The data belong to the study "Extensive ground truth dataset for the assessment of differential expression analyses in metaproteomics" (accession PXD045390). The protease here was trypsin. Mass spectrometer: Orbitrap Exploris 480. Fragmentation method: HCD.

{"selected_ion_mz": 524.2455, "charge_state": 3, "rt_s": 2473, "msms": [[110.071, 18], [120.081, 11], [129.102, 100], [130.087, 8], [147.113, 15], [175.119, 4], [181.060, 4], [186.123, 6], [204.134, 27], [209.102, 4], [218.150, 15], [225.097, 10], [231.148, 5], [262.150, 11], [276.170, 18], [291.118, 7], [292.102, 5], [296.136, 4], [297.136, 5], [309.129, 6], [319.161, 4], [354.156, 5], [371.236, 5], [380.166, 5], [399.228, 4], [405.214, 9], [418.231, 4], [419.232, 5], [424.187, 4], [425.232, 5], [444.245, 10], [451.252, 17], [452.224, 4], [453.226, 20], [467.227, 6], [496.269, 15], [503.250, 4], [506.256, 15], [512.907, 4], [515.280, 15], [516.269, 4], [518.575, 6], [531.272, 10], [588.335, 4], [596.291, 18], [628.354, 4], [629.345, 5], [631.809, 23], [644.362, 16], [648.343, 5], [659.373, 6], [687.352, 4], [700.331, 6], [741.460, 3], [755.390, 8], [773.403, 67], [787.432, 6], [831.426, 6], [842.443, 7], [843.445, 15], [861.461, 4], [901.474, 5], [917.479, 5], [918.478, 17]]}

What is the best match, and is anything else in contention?
GNHAWSLREEESR - very likely, 90%

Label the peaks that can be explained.
- 110.071: imm. H
- 175.119: y1
- 262.150: y2
- 291.118: b3-H2O
- 292.102: b3-NH3
- 309.129: b3
- 380.166: b4
- 453.226: b8-NH3++
- 467.227: y11+++
- 503.250: y8++
- 518.575: parent-NH3+++
- 596.291: y9++
- 631.809: y10++
- 700.331: y11++
Probably mixed in: FKELSPEAK [z=2] - y1 147.113, y2 218.150, b2 276.170, b3 405.214, y4 444.245, y5 531.272, y6 644.362, y7 773.403, b7 831.426